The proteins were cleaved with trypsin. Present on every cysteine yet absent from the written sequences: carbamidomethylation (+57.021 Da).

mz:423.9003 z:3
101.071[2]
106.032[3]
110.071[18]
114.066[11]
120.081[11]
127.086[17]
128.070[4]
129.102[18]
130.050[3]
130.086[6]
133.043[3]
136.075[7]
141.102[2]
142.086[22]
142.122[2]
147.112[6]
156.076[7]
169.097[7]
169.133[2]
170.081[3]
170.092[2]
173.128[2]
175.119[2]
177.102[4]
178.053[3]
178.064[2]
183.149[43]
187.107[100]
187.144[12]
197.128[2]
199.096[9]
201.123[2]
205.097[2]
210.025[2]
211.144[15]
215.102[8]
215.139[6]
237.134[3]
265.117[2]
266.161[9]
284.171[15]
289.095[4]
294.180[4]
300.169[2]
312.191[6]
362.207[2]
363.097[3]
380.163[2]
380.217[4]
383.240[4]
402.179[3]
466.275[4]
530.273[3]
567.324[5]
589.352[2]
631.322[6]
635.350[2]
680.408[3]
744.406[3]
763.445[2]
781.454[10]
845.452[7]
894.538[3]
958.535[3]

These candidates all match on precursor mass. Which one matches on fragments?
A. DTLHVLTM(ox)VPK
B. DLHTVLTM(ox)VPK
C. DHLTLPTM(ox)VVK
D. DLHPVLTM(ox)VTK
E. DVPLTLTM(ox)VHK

E - DVPLTLTM(ox)VHK. Tally of matched b and y ions: 1 for A, 1 for B, 2 for C, 1 for D and 9 for E.

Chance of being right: 0.99
Labelled peaks: 110.071 (H immonium) | 129.102 (y1-H2O) | 130.086 (y1-NH3) | 147.112 (y1) | 187.107 (a2) | 215.102 (b2) | 266.161 (y2-H2O) | 284.171 (y2) | 294.180 (internal PLT-H2O) | 312.191 (internal PLT) | 383.240 (y3) | 466.275 (y4-CH4SO) | 530.273 (y4) | 567.324 (y5-CH4SO) | 631.322 (y5) | 635.350 (p++) | 680.408 (y6-CH4SO) | 744.406 (y6) | 781.454 (y7-CH4SO) | 845.452 (y7) | 894.538 (y8-CH4SO) | 958.535 (y8)